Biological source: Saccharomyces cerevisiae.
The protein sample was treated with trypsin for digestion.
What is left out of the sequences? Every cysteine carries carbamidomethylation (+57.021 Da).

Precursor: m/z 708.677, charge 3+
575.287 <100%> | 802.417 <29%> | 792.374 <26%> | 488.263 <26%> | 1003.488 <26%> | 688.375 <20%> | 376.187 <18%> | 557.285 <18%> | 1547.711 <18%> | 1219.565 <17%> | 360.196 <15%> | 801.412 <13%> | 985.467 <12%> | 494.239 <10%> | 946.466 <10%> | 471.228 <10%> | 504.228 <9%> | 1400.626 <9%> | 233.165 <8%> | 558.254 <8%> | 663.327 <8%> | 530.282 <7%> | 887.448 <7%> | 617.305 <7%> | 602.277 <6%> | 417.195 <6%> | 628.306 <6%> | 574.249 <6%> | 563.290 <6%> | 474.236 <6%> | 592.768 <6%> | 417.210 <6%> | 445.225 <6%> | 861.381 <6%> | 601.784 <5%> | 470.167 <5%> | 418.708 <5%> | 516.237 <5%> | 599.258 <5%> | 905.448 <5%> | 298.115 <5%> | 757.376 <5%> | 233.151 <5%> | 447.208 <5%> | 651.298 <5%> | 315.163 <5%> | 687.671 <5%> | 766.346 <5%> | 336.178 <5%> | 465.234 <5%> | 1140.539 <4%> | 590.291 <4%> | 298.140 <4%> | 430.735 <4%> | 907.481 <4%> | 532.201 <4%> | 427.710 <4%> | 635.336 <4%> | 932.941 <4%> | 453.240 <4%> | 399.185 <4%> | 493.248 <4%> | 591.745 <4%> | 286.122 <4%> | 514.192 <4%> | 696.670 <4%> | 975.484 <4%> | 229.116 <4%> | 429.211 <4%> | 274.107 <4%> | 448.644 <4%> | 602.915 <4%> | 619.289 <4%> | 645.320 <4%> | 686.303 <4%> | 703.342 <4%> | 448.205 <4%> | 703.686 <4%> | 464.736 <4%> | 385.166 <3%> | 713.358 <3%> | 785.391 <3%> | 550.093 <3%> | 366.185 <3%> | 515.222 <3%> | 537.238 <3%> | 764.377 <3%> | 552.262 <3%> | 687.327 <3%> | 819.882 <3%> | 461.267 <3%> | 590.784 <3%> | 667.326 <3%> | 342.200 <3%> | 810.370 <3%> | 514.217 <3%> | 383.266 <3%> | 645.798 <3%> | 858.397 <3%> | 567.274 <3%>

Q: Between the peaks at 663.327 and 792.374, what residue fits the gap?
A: Taking the difference yields 129.047, in agreement with glutamate (E), residue mass 129.043.

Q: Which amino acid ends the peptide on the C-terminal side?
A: The residue is arginine (R).

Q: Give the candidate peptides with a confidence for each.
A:
* FLDLSSEISEGGSNLSQGQR, 0.99

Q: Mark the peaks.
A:
  360.196 y3
  488.263 y4
  575.287 y5
  688.375 y6
  802.417 y7
  445.225 y8 2+
  946.466 y9
  1003.488 y10
  1219.565 y12
  376.187 b3
  663.327 b6
  792.374 b7
  905.448 b8
  471.228 y4-NH3
  557.285 y5-H2O
  558.254 y5-NH3
  336.178 y6-NH3 2+
  785.391 y7-NH3
  464.736 y9-H2O 2+
  465.234 y9-NH3 2+
  985.467 y10-H2O
  493.248 y10-H2O 2+
  601.784 y12-NH3 2+
  766.346 y15-NH3 2+
  645.320 b6-H2O
  887.448 b8-H2O
  233.165 a2
  635.336 a6
  764.377 a7
  229.116 int LD
  315.163 int SNL
  342.200 int LDL
  417.195 int LSSE

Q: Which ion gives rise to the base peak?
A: The peak at m/z 575.287 is y5: the last 5 residues (SQGQR), charge 1+.

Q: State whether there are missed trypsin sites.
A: None present.